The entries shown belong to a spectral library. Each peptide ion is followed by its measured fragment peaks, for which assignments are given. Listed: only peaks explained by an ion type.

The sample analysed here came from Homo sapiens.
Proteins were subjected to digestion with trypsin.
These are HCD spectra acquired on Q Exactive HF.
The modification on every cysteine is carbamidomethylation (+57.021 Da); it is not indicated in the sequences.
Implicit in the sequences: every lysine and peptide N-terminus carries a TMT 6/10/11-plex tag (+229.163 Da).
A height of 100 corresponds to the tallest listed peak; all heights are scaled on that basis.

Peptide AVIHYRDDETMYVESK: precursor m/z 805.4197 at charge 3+
* 110.07 = 23 "immonium H"
* 136.08 = 23 "immonium Y"
* 230.17 = 100 "intact tag"
* 273.21 = 16 "a(1)"
* 301.21 = 38 "b(1)"
* 325.71 = 11 "b(4)++"
* 372.28 = 11 "a(2)"
* 376.28 = 24 "y(1)"
* 400.28 = 39 "b(2)"
* 463.31 = 42 "y(2)"
* 476.78 = 7 "b(6)-NH3++"
* 485.37 = 5 "a(3)"
* 513.36 = 40 "b(3)"
* 534.30 = 9 "b(7)-NH3++"
* 542.81 = 10 "b(7)++"
* 574.34 = 7 "y(3)-H2O"
* 591.81 = 12 "b(8)-NH3++"
* 592.35 = 36 "y(3)"
* 600.32 = 29 "b(8)++"
* 622.42 = 9 "a(4)"
* 650.42 = 21 "b(4)"
* 656.33 = 5 "b(9)-NH3++"
* 664.84 = 6 "b(9)++"
* 691.42 = 27 "y(4)"
* 706.86 = 6 "b(10)-NH3++"
* 715.37 = 8 "b(10)++"
* 780.89 = 11 "b(11)++"
* 781.39 = 13 "b(11)++ isotope"
* 854.48 = 15 "y(5)"
* 862.42 = 11 "b(12)++"
* 985.52 = 8 "y(6)"
* 1086.57 = 6 "y(7)"
* 1199.64 = 6 "b(8)"
* 1215.61 = 8 "y(8)"
Confidence in the match: 99%

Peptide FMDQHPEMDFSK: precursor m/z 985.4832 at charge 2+
* 110.07 = 15 "immonium H"
* 120.08 = 2 "immonium F"
* 199.11 = 4 "internal-PE-CO"
* 227.10 = 8 "internal-PE"
* 230.17 = 85 "intact tag"
* 235.12 = 4 "internal-HP"
* 266.12 = 2 "internal-QH"
* 349.24 = 16 "a(1)"
* 376.28 = 20 "y(1)"
* 377.24 = 24 "b(1)"
* 445.30 = 2 "y(2)-H2O"
* 463.31 = 17 "y(2)"
* 473.17 = 5 "internal-PEMD"
* 480.28 = 4 "a(2)"
* 508.28 = 12 "b(2)"
* 512.19 = 2 "internal-MDQH"
* 610.38 = 31 "y(3)"
* 623.31 = 100 "b(3)"
* 723.37 = 12 "a(4)"
* 725.40 = 7 "y(4)"
* 751.36 = 32 "b(4)"
* 856.44 = 8 "y(5)"
* 860.43 = 20 "a(5)"
* 888.42 = 12 "b(5)"
* 1064.53 = 4 "y(7)-H2O"
* 1082.54 = 30 "y(7)"
* 1360.59 = 2 "b(9)"
Confidence in the match: 99%

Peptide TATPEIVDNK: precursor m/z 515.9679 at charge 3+
* 185.16 = 4 "internal-IV-CO"
* 187.11 = 4 "internal-VD-CO"
* 199.11 = 6 "internal-TP"
* 213.16 = 2 "internal-IV"
* 215.10 = 2 "internal-VD"
* 227.10 = 15 "internal-PE"
* 230.17 = 56 "intact tag"
* 303.22 = 4 "a(1)"
* 331.22 = 16 "b(1)"
* 340.19 = 2 "internal-PEI"
* 374.26 = 6 "a(2)"
* 376.28 = 24 "y(1)"
* 384.24 = 2 "b(2)-H2O"
* 402.25 = 26 "b(2)"
* 473.29 = 9 "y(2)-NH3"
* 475.31 = 10 "a(3)"
* 485.29 = 20 "b(3)-H2O"
* 490.32 = 50 "y(2)"
* 503.30 = 79 "b(3)"
* 582.35 = 2 "b(4)-H2O"
* 587.34 = 4 "y(3)-H2O"
* 588.32 = 5 "y(3)-NH3"
* 605.35 = 48 "y(3)"
* 687.39 = 2 "y(4)-NH3"
* 701.40 = 32 "a(5)"
* 704.41 = 17 "y(4)"
* 711.39 = 3 "b(5)-H2O"
* 729.40 = 100 "b(5)"
* 814.49 = 7 "a(6)"
* 842.48 = 11 "b(6)"
Confidence in the match: 99%